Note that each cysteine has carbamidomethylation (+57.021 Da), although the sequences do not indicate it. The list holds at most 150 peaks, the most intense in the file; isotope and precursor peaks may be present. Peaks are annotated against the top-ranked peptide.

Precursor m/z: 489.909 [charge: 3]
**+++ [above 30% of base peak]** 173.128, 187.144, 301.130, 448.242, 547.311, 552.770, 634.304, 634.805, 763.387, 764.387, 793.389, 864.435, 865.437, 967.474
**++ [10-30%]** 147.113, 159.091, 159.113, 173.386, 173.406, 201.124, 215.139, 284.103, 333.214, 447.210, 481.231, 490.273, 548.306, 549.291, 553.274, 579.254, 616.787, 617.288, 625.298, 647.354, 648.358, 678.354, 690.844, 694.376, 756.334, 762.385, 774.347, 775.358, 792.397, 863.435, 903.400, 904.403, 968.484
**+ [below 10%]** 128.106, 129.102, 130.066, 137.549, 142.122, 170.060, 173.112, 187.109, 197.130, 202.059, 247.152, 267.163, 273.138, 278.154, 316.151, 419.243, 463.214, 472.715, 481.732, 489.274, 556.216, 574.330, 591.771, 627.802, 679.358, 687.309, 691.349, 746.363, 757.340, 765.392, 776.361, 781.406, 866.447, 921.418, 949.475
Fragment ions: 147.11 is y1, 333.21 is y3, 448.24 is y4, 547.31 is y5, 694.38 is y6, 781.41 is y7, 967.47 is y9, 552.77 is y10^2, 634.30 is y11^2, 690.84 is y12^2, 201.12 is b2, 687.31 is b6, 774.35 is b7, 921.42 is b8, 129.10 is y1-H2O, 763.39 is y7-H2O, 447.21 is y8-NH3^2, 949.48 is y9-H2O, 625.30 is y11-H2O^2, 756.33 is b7-H2O, 903.40 is b8-H2O, 173.13 is a2, 159.11 is SV-CO internal, 187.11 is SV internal, 301.13 is YH internal, 553.27 is y10^2+i, 634.81 is y11^2+i, 691.35 is y12^2+i, 757.34 is b7-H2O+i, 764.39 is y7-H2O+i, 765.39 is y7-H2O+2i, 904.40 is b8-H2O+i, 968.48 is y9+i
Sequence: SIYHGQ[Deamidated]SFVDSVK (very strong)
Modified residues: deamidation on Q6; Elemental formula: C66H98N16O22; Monoisotopic mass: 1466.7042 Da; Share of listed intensity explained: 54%; Protein: NAD-specific glutamate dehydrogenase (gdhB, A0A0D8FYP6); Precursor neutral mass: 1466.705 Da; Residues the ladder does not order: G5-Q6, S11-V12

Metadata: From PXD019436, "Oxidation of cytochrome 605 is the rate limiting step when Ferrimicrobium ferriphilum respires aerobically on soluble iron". The biological source of the sample is Ferrimicrobium acidiphilum DSM 19497. Sample details: run type: fraction series; strain: DSM 19497; material: cells; fraction: basic reverse phase fraction 07. Digestion protease: trypsin. MS instrument: Orbitrap Fusion | fragmentation: HCD.